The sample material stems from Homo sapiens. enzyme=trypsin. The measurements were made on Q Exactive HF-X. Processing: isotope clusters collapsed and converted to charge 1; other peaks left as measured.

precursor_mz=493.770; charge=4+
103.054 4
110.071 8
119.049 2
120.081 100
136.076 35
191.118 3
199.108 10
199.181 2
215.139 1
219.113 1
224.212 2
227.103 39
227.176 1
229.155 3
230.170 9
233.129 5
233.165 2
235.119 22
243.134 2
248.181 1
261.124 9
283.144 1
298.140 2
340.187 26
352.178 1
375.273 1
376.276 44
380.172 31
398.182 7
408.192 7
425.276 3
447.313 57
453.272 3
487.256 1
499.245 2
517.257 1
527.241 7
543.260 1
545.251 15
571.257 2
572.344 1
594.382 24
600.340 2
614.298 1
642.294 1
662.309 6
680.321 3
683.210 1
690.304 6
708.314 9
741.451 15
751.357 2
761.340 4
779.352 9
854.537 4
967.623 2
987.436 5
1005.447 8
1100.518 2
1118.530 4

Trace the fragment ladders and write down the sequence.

The precursor is at m/z 493.770, its charge is 4+, and its neutral mass is 1971.051 Da.

y fragments, read from the C-terminus, starting with one water and one proton (19.018):
y1 376.276: +357.258 = K(+229.16)
y2 447.313: +71.037 = A
y3 594.382: +147.069 = F
y4 741.451: +147.069 = F
y5 854.537: +113.086 = L/I
y6 967.623: +113.086 = L/I
Gap between the last y ion and the whole peptide (MH+): 1004.44 = a gap, left open

The b series is read from the N-terminus and starts from a proton (1.007):
b2 235.119: +234.112 = a gap, perhaps A + Y, or F + S, or H + P
b3 398.182: +163.063 = Y
b4 545.251: +147.069 = F
b5 708.314: +163.063 = Y
b6 779.352: +71.038 = A
b8 1005.447: +226.095 = a gap, perhaps E + P
b9 1118.530: +113.083 = L/I

These singly charged ions give only part of the sequence: {234.112}YFYA{226.095}LLFFAK(tmt). Mass does not tell L from I, so L stands for either.

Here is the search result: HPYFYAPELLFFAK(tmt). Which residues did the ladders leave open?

234.112 = HP (calculated 234.112)
226.095 = PE (calculated 226.095)
Peptide mass: 1971.050 Da (calculated).

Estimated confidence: near certain, 99%
Ions assigned: Imm-H = 110.071; Imm-F = 120.081; Imm-Y = 136.076; int FA-CO = 191.118; int PE-CO = 199.108; int LL-CO = 199.181; int EL-CO = 215.139; int FA = 219.113; int PE = 227.103; int LL = 227.176; tag ion = 230.170; int PY-CO = 233.129; b2 = 235.119; int EL = 243.134; int PY = 261.124; int APE = 298.140; int PEL = 340.187; y1 = 376.276; b3-H2O = 380.172; b3 = 398.182; int PYF = 408.192; y2 = 447.313; int PELL = 453.272; a4 = 517.257; b4-H2O = 527.241; b4 = 545.251; int PYFY = 571.257; y3 = 594.382; int PELLF = 600.340; int PYFYA = 642.294; a5 = 680.321; b5-H2O = 690.304; b5 = 708.314; y4 = 741.451; a6 = 751.357; b6-H2O = 761.340; b6 = 779.352; y5 = 854.537; y6 = 967.623; b8-H2O = 987.436; b8 = 1005.447; b9-H2O = 1100.518; b9 = 1118.530